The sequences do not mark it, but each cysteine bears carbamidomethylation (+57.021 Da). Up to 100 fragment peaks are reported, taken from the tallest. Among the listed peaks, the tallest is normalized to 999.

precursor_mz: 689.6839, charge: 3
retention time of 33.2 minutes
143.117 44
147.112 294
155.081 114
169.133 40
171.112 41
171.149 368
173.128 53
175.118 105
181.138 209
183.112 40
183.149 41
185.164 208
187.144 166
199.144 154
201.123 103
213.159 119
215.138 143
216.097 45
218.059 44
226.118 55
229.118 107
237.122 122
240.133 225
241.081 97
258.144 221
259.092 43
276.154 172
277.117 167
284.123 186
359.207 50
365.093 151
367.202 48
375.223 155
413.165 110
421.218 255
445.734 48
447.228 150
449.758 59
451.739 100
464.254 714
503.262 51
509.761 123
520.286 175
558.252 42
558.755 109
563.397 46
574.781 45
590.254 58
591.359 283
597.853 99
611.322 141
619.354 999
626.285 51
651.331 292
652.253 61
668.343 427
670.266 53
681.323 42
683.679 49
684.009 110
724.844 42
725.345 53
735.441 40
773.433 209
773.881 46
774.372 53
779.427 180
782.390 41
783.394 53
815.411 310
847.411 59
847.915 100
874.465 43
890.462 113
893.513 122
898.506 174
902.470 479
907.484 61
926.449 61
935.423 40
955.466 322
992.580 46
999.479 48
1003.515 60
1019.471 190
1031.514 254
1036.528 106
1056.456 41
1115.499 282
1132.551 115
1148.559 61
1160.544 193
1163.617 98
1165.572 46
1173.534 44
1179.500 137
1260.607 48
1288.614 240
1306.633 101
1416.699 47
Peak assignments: y1+ +K 147.112; y2+ +E 276.154; y3+ +V 375.223; y5+ +FE 651.331; y6+ +K 779.427; y7+ +Q 907.484; y8+ +E 1036.528; y9+ +E 1165.572; y12++ +PGE 724.844; b3+ +TYR 421.218; b4+ +V 520.286; b5+ +V 619.354; b7+ +PG 773.433; b8+ +E 902.470; b8++ 451.739; b9+ +E 1031.514; b10+ +E 1160.544; b11+ +Q 1288.614; b12+ +K 1416.699; b13++ +F 782.390; y2-H2O+ 258.144; y7-NH3+ 890.462; y7-NH3++ 445.734; y8-H2O++ 509.761; y9-NH3++ 574.781; b4-NH3+ 503.262; b13-NH3++ 773.881; a2+ 237.122; a5+ 591.359; a9+ 1003.515; parent-H2O+++ 683.679; parent-NH3+++ 684.009; internal PG 155.081; internal VV-CO 171.149; internal VV 199.144; internal EV-CO 201.123; internal EV 229.118; internal EE-H2O 241.081; internal EE 259.092; internal FE 277.117; internal PGE 284.123; internal PGEE 413.165; internal PGEEEQ 670.266; y12++ iso1 725.345
Leading candidate: TYRVVPGEEEQKFEVEK (prob. 99%)
Modified residues: none
Chemical formula: C92H143N23O31
Mass error: -1.0 ppm
Bonds covered: 13 of 16
Protein match: Tissue-type plasminogen activator (PLAT, P00750)
Location: 375-391
Protein's organism: Homo sapiens
Order not fixed by the main ion series: T1-R3, P6-G7

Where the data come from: The origin of the sample is Homo sapiens. Proteins were cut into peptides with trypsin. Precursor fragmentation: HCD.